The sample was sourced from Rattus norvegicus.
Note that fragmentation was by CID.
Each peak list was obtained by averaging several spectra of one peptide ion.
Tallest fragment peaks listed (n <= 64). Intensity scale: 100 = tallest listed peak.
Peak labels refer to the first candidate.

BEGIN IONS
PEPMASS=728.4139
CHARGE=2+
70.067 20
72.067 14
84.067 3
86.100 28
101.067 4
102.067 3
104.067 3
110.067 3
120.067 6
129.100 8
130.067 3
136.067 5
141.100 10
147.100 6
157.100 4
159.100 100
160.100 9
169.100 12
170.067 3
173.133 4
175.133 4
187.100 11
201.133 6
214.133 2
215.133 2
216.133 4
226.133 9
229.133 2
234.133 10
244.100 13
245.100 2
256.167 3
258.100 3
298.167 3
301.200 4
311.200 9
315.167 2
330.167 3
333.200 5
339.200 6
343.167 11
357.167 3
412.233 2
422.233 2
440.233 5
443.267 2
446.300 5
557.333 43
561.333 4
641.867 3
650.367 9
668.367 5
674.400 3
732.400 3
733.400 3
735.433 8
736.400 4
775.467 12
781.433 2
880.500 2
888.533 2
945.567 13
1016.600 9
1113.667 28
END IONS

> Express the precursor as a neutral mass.
Result 1454.813 Da; calc: (m/z − 1.00728) × 2.

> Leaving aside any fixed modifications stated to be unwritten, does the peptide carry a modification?
None to report.

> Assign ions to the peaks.
333.200 is y3+; 446.300 is y4+; 561.333 is y5+; 674.400 is y6+; 775.467 is y7+; 888.533 is y8+; 945.567 is y9+; 1016.600 is y10+; 1113.667 is y11+; 557.333 is y11++; 650.367 is y12++; 157.100 is b2+; 343.167 is b3+; 440.233 is b4+; 216.133 is y2-H2O+; 641.867 is y12-NH3++; 422.233 is b4-H2O+; 129.100 is a2+; 412.233 is a4+; 330.167 is internal TLD; 339.200 is internal PAGI; 70.067 is Imm-P

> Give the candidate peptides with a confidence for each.
VGWPAGITLDLVSK
Match confidence: almost certain

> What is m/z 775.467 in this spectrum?
The annotation at m/z 775.467 is y7+, which stands for the last 7 residues (TLDLVSK), charge 1+.